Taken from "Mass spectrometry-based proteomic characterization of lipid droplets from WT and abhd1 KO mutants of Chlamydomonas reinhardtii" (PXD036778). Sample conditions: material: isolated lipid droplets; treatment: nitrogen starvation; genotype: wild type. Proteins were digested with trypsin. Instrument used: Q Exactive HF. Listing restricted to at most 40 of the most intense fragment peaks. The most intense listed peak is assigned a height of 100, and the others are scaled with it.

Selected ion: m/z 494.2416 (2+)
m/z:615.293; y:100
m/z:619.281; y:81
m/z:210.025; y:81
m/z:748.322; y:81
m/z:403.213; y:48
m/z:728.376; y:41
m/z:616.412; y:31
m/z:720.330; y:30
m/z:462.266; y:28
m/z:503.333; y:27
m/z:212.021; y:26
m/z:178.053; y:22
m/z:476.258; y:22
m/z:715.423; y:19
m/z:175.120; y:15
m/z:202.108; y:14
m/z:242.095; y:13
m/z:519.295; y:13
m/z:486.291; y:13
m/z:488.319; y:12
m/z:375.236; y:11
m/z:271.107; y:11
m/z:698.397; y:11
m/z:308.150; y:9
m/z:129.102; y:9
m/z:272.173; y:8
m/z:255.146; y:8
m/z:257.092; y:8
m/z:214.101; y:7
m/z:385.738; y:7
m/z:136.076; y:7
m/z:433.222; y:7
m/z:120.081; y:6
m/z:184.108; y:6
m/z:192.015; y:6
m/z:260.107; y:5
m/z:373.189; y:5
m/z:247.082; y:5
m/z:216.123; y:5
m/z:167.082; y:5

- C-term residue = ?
  Arginine, i.e. R.

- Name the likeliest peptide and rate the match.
  * QMIPDMPR (almost certain, 99%)

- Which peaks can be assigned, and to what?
  y1: 175.120
b2-H2O: 242.095
y2-NH3: 255.146
b2: 260.107
y2: 272.173
y5++: 308.150
b3: 373.189
y3: 403.213
y5: 615.293
y6: 728.376